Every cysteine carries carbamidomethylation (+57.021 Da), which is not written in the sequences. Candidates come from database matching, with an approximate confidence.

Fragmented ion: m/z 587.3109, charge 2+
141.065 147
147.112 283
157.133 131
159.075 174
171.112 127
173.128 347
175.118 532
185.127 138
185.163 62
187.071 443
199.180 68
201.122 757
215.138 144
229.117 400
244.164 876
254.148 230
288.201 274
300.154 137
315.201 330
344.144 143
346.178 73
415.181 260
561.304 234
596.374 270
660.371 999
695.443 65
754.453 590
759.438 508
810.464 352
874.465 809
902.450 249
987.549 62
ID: ADIDVVM[+15.9949]VAPK (prob. 98%)
Modifications: oxidation on M7
Calculated monoisotopic mass: 1172.6111 Da
Mass error: -3.3 ppm
Explained intensity: 71%
Order not fixed by the main ion series: A1-D2, M7-V8
Peak identities:
147.11: y1
159.08: a2
171.11: int VA
187.07: b2
201.12: int DI-CO
229.12: int DI
244.16: y2
300.15: b3
315.20: y3
344.14: int DID
346.18: int VVM[+15.9949]
415.18: b4
561.30: y5
596.37: y6-CH4SO
660.37: y6
695.44: y7-CH4SO
759.44: y7
810.46: y8-CH4SO
874.47: y8
987.55: y9

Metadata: The digestion used trypsin. Acquisition instrument: Q Exactive HF.